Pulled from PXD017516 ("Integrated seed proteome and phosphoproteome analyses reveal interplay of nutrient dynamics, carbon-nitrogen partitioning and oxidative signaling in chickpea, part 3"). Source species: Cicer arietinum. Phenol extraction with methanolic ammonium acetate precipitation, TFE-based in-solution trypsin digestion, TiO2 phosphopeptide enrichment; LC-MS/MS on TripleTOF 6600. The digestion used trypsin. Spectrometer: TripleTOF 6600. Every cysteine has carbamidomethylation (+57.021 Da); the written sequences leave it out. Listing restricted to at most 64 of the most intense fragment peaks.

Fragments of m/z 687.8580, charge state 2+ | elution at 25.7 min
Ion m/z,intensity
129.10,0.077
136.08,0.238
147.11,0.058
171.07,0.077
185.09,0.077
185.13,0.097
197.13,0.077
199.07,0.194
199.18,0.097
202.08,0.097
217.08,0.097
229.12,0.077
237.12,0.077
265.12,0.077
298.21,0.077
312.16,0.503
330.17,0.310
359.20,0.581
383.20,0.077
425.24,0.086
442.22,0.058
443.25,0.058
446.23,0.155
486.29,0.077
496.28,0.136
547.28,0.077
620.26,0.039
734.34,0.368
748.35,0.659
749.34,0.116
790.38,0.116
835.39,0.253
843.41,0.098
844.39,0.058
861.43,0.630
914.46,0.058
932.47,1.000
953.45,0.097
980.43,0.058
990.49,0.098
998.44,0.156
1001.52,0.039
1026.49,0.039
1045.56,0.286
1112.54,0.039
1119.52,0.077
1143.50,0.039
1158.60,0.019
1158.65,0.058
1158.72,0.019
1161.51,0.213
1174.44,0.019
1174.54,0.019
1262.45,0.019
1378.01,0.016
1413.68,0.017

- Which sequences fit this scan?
  #1 ESLIAISNTSPDK - 0.99

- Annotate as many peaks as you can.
  932.47 y9; 748.35 y7; 861.43 y8; 359.20 y3; 312.16 b3-H2O; 330.17 b3; 1045.56 y10; 199.07 b2-H2O; 446.23 y4; 496.28 b5-H2O; 185.13 internal IA; 202.08 internal SN; 217.08 b2; 425.24 b4-H2O; 129.10 y1-H2O; 185.09 internal SP; 298.21 internal LIA; 547.28 y5; 1158.65 y11; 147.11 y1; 443.25 b4; 914.46 y9-H2O